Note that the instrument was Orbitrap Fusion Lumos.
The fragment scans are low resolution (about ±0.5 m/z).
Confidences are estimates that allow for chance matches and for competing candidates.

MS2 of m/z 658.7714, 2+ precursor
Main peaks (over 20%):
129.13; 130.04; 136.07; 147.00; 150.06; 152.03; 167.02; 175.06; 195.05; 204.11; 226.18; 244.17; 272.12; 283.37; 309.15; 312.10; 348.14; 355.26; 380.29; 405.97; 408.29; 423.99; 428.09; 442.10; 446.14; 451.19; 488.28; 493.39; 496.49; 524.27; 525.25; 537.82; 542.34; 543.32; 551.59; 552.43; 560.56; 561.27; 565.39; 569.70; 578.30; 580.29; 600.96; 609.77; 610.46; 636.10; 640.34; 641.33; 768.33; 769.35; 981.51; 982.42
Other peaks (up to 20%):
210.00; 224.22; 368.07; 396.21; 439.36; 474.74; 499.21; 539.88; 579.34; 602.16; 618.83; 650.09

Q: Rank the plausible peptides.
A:
- AS(ph)PGGVSTSSSDGK (confident, 99%)

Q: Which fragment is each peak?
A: y1-H2O = 129.13; y1 = 147.00; y2 = 204.11; y4 = 405.97; b6-H3PO4 = 451.19; y5 = 493.39; y12++ = 539.88; y6 = 580.29; precursor-H3PO4++ = 609.77; b7 = 636.10; y8 = 768.33; y8 isotope = 769.35; y11 = 981.51; y11 isotope = 982.42